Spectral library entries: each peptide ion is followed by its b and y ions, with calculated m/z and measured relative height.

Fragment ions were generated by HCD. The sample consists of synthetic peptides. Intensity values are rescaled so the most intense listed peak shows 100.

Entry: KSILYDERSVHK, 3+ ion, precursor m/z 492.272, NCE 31
147.113 34 y1
216.134 4 b2
284.172 8 y2
313.690 2 y5 2+
329.218 3 b3
378.212 74 y6 2+
435.725 1 y7 2+
442.302 3 b4
470.272 1 y4
517.257 11 y8 2+
573.799 29 y9 2+
596.322 6 b10 2+
626.373 2 y5
630.341 26 y10 2+
664.852 43 b11 2+
673.857 100 y11 2+
720.393 18 b6
755.416 4 y6
870.443 5 y7
1033.506 8 y8
1146.590 4 y9

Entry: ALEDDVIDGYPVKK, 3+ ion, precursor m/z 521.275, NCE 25
147.113 2 y1
185.128 21 b2
236.168 1 y4 2+
275.208 2 y2
314.171 2 b3
346.211 1 y6 2+
403.724 2 y7 2+
429.198 2 b4
460.266 3 y8 2+
471.329 9 y4
509.800 3 y9 2+
544.225 1 b5
567.314 5 y10 2+
624.827 18 y11 2+
634.392 1 y5
643.293 4 b6
689.348 100 y12 2+
691.414 9 y6
745.891 12 y13 2+
806.441 15 y7
919.525 9 y8

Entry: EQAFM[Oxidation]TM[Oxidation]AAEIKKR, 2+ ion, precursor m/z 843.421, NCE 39
175.119 100 y1
258.108 69 b2
303.214 33 y2
329.146 53 b3
431.309 55 y3
476.214 11 b4
532.300 13 y9 2+
544.393 40 y4
673.436 35 y5
744.473 62 y6
815.510 95 y7
962.545 18 y8
1063.593 24 y9

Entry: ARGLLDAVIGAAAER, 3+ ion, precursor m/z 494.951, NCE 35
175.119 11 y1
304.162 2 y2
313.685 2 b6 2+
344.193 4 y7 2+
349.203 7 b7 2+
375.199 9 y3
398.251 2 b4
398.737 2 b8 2+
446.236 16 y4
511.335 2 b5
517.273 18 y5
574.294 100 y6
626.362 26 b6
687.378 32 y7
697.399 50 b7
786.447 1 y8
796.468 40 b8
966.573 1 b10

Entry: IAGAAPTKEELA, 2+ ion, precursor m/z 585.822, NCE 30
185.128 53 b2
203.139 17 y2
242.150 40 b3
313.187 35 b4
384.224 22 b5
394.213 12 y7 2+
429.732 5 y8 2+
484.756 12 b10 2+
541.298 4 b11 2+
589.319 6 y5
690.367 3 y6
787.420 100 y7
839.462 7 b9
858.457 33 y8
929.494 6 y9
968.505 47 b10
986.515 49 y10
1057.552 24 y11
1081.589 3 b11

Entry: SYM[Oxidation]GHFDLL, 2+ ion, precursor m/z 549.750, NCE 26
132.102 60 y1
245.186 23 y2
251.103 22 b2
398.138 4 b3
424.702 2 y7 2+
427.661 36 b7 2+
484.203 17 b8 2+
506.234 9 y8 2+
592.218 8 b5
644.340 4 y5
701.362 19 y6
739.287 7 b6
848.397 70 y7
854.314 92 b7
967.398 100 b8

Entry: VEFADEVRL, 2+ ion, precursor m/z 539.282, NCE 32
229.118 42 b2
288.203 4 y2
376.187 4 b3
387.271 13 y3
425.227 2 y7 2+
516.314 15 y4
631.341 32 y5
702.378 42 y6
849.446 100 y7
978.489 18 y8

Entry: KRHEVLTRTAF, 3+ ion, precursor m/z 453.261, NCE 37
166.086 23 y1
211.635 13 b3 2+
237.123 3 y2
276.156 26 b4 2+
285.203 11 b2
325.690 21 b5 2+
338.171 2 y3
382.232 4 b6 2+
404.240 5 y7 2+
422.262 14 b3
432.756 1 b7 2+
494.272 14 y4
510.807 4 b8 2+
537.291 1 y9 2+
551.305 32 b4
561.331 20 b9 2+
595.320 89 y5
596.849 3 b10 2+
615.341 11 y10 2+
650.373 10 b5
708.404 100 y6
763.457 2 b6
807.472 22 y7
936.515 6 y8

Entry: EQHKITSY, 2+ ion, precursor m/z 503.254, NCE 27
182.081 80 y1
258.108 25 b2
269.113 74 y2
369.201 9 b6 2+
370.161 19 y3
374.703 39 y6 2+
395.167 14 b3
412.717 44 b7 2+
438.732 9 y7 2+
523.262 12 b4
611.340 38 y5
636.346 23 b5
737.394 25 b6
748.399 100 y6
824.426 19 b7

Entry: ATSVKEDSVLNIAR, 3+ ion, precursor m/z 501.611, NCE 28
173.092 15 b2
175.119 7 y1
237.145 2 y4 2+
246.156 18 y2
293.687 10 y5 2+
359.193 2 b4
359.240 23 y3
409.698 2 b8 2+
444.251 2 y8 2+
459.232 1 b9 2+
473.283 100 y4
487.287 1 b5
572.820 15 y10 2+
586.367 81 y5
616.330 2 b6
622.354 4 y11 2+
665.870 38 y12 2+
685.436 5 y6
716.394 8 y13 2+
731.357 4 b7
772.468 3 y7
818.389 33 b8
887.495 4 y8
917.457 29 b9
1016.537 6 y9
1030.542 2 b10
1144.584 3 b11

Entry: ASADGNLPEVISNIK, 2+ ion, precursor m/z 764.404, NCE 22
147.113 3 y1
159.076 2 b2
260.197 2 y2
345.140 6 b4
374.240 2 y3
402.162 2 b5
461.272 15 y4
516.205 5 b6
574.356 9 y5
629.289 24 b7
649.851 2 y12 2+
673.424 3 y6
685.370 7 y13 2+
728.886 2 y14 2+
802.467 2 y7
899.520 100 y8
954.453 3 b10
1012.604 14 y9
1067.537 4 b11
1126.647 5 y10
1183.668 8 y11
1298.695 4 y12
1381.696 1 b14

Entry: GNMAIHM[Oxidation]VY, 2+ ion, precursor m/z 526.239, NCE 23
172.072 60 b2
182.081 100 y1
281.150 5 y2
283.126 1 y4 2+
303.112 34 b3
374.149 24 b4
386.167 6 b7 2+
428.185 7 y3
435.702 26 b8 2+
440.706 29 y7 2+
487.233 9 b5
497.728 5 y8 2+
565.244 47 y4
624.292 4 b6
678.328 57 y5
749.365 76 y6
771.328 13 b7
870.396 80 b8
880.406 45 y7

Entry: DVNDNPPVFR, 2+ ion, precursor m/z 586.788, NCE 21
175.119 6 y1
215.103 21 b2
308.184 4 y5 2+
322.187 14 y2
329.146 12 b3
365.206 2 y6 2+
421.256 2 y3
444.173 14 b4
479.741 37 y8 2+
518.309 14 y4
529.275 2 y9 2+
558.215 26 b5
615.361 100 y5
655.268 2 b6
729.404 20 y6
844.431 11 y7
851.389 2 b8
958.474 15 y8

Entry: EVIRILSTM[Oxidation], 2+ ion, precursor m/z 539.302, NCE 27
166.053 100 y1
229.118 12 b2
267.101 44 y2
354.133 42 y3
467.217 6 y4
498.303 25 b4
580.301 3 y5
611.388 10 b5
724.472 82 b6
736.402 15 y6
811.504 27 b7
849.486 32 y7
912.551 31 b8